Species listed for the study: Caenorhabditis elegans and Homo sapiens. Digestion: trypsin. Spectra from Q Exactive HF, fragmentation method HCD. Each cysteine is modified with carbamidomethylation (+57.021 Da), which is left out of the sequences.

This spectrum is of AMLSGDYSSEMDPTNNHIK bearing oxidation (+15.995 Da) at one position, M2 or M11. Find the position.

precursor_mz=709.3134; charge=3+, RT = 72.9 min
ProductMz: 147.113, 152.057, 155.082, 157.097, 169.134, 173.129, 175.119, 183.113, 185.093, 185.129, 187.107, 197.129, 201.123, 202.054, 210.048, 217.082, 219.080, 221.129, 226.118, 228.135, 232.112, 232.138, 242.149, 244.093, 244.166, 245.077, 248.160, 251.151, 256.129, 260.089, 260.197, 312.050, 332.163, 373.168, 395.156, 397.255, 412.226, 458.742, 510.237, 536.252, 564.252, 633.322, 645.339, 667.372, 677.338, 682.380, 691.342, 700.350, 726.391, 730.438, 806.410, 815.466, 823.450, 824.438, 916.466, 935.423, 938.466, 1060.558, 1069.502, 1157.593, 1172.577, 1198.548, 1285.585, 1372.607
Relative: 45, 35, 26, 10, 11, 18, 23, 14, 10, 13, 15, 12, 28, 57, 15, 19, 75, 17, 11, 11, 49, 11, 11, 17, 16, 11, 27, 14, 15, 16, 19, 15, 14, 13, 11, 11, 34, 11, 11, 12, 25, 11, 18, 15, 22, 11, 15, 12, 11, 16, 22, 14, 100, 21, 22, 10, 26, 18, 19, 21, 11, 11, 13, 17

The signal assigned to b2 at 219.080, y9 at 1069.502 and y12 at 1372.607 is compatible with M2 and not with M11. Answer: M2 (AM[+15.9949]LSGDYSSEMDPTNNHIK).

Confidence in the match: 99%
Interpreted peaks:
mz,ion
147.113,y1
155.082,b2-CH4SO
219.080,b2
260.089,internal-SGD
260.197,y2
332.163,b3
373.168,internal-LSGD
397.255,y3
412.226,y7²⁺
564.252,internal-PTNNH
677.338,internal-PTNNHI
726.391,y6
806.410,y7-NH3
823.450,y7
938.466,y8
1069.502,y9
1198.548,y10
1285.585,y11
1372.607,y12